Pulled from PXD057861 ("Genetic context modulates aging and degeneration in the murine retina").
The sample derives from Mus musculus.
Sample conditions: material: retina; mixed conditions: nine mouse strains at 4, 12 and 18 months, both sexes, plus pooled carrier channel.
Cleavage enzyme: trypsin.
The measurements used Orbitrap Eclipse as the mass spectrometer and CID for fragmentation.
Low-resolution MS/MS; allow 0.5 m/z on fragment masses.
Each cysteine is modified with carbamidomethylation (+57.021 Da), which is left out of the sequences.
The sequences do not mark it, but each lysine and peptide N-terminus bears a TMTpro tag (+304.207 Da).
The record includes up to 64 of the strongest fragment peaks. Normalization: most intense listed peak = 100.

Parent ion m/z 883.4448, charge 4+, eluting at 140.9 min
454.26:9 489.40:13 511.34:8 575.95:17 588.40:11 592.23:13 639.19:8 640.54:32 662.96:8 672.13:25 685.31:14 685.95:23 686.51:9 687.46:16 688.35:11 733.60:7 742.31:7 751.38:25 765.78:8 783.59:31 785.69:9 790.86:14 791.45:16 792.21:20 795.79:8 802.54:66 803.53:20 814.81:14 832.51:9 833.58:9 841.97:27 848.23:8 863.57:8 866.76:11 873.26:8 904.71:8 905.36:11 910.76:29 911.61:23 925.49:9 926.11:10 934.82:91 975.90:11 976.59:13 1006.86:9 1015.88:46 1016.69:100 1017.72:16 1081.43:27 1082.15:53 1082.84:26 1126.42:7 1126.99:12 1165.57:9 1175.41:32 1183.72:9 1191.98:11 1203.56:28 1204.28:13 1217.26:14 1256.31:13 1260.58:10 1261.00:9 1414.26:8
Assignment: AIVVDPLNGWMYWTDWEEDPKDSR
Reliability: 0.99
Not ruled out: none found
Chemical formula: C149[13C]14H238N34[15N]4O47S
Theoretical neutral mass: 3529.7473 Da
Precursor mass error: +0.8 ppm
Explained intensity: 40%
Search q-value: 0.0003
Observed mass: 3529.750 Da
Order taken from the database: A1-I2, P6-G9, W13-T14, D19-R24
Assignments:
934.82: y12(2+)
802.54: b5
1015.88: y13(2+)
640.54: y8(2+)
783.59: y15(3+)
910.76: y19(3+)
1081.43: y14(2+)
803.53: b5 13C
575.95: y7(2+)
687.46: b4
790.86: y10(2+)
489.40: b2
588.40: b3
975.90: b14(2+) or y21-H2O(3+)
925.49: b13(2+) or y12-H2O(2+)
832.51: b12(2+)
1183.72: b9
1165.57: y15-H2O(2+) or b9-H2O
511.34: y6(2+)
733.60: y9(2+)